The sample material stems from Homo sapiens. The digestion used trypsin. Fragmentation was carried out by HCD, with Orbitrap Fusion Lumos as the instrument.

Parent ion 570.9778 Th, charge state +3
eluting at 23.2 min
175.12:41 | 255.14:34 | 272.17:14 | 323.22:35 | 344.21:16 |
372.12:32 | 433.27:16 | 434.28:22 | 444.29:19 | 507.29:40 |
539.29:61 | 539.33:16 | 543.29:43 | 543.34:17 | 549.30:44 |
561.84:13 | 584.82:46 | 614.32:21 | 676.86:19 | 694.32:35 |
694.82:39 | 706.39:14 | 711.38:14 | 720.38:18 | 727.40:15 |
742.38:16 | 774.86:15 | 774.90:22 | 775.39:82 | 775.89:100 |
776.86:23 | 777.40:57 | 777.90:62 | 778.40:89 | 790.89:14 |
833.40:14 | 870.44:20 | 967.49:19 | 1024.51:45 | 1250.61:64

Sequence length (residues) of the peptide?
The peptide has 14 residues.

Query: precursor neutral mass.
1709.912 Da, calculated as (m/z − 1.00728) × 3.

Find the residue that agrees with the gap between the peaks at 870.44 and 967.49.
For a gap of 97.05, the match is proline (P), with residue mass 97.05.

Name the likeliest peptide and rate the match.
[TMTpro]-RPEGPGAQAPSSPR
Confidence in the match: 0.99
Alternatives: nothing close

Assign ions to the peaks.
{"175.12": "y1", "255.14": "y2-NH3", "272.17": "y2", "344.21": "b3²⁺", "543.29": "y5", "549.30": "b8²⁺", "584.82": "b9²⁺", "614.32": "y6", "676.86": "b11²⁺", "711.38": "b12-H2O²⁺", "720.38": "b12²⁺", "727.40": "b4-NH3", "742.38": "y7", "870.44": "y9", "967.49": "y10", "1024.51": "y11", "1250.61": "y13"}